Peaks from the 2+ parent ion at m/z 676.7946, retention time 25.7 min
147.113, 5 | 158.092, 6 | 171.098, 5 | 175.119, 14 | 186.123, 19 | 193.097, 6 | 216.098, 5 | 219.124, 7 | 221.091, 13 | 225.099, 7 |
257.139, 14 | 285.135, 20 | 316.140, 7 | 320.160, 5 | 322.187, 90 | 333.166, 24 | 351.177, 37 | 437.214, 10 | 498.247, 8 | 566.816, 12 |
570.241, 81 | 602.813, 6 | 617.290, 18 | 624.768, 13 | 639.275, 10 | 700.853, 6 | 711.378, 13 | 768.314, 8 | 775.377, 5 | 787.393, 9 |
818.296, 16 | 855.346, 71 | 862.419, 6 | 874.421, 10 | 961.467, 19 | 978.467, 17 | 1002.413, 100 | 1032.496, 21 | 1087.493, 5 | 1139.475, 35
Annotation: y1-17 = 158.092, y1 = 175.119, a2 = 186.123, internal-HF-28 = 257.139, internal-HF = 285.135, y2 = 322.187, b3-18 = 333.166, b3 = 351.177, y3 = 437.214, b4 = 498.247, y9^2+ = 570.241, y5 = 639.275, y6 = 768.314, y7 = 855.346, y8 = 1002.413, y9 = 1139.475
Top hit: NVHFSESDDFR 99%
Formula: C58H81N17O21; Precursor error: -3.4 ppm; Intensity explained: 70%; Neutral mass: 1351.575 Da; Residues the ladder does not order: N1-V2, S7-D8
Another precursor seems to contribute: GYVASSGLPDETR (2+), giving b2 = 221.091, b3 = 320.160, y5 = 617.290, y7 = 787.393, y8 = 874.421, y10 = 1032.496

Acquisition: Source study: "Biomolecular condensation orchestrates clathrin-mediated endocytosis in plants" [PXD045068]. Organism(s): Arabidopsis thaliana. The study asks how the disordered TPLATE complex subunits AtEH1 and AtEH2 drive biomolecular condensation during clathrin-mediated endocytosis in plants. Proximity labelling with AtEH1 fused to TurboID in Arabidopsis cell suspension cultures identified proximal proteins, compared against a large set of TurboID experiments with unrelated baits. Sample details: strain: PSB-D; material: cell suspension culture. The proteins underwent trypsin digestion. Acquisition was done on Q Exactive.